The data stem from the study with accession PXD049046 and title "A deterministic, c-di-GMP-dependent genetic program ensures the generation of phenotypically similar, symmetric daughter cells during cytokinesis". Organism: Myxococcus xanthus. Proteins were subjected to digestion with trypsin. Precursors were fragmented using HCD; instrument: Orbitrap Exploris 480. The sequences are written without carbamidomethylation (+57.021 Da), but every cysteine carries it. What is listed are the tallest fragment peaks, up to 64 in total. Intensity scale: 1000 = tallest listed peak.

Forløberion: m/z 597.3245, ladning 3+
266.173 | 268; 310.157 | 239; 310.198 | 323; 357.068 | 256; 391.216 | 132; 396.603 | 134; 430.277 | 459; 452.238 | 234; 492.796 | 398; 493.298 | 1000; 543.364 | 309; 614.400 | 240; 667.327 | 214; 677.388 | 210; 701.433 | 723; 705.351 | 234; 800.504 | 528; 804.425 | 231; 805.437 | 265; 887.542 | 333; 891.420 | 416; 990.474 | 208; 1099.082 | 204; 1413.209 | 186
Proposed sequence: MLGAAGGFEGVVSALALAR
Confidence: probable, 90%
Chemical formula: C79H132N22O23S
Theoretical neutral mass: 1788.9556 Da
Intensity explained: 35%
Measured neutral mass: 1788.952 Da
Cleavage: one end was not made by the enzyme
Stretches of unproven order: M1-F8, E9-V11, A16-R19
Assigned peaks: 430.277 (y4), 543.364 (y5), 614.400 (y6), 701.433 (y7), 705.351 (b8), 800.504 (y8), 990.474 (b11)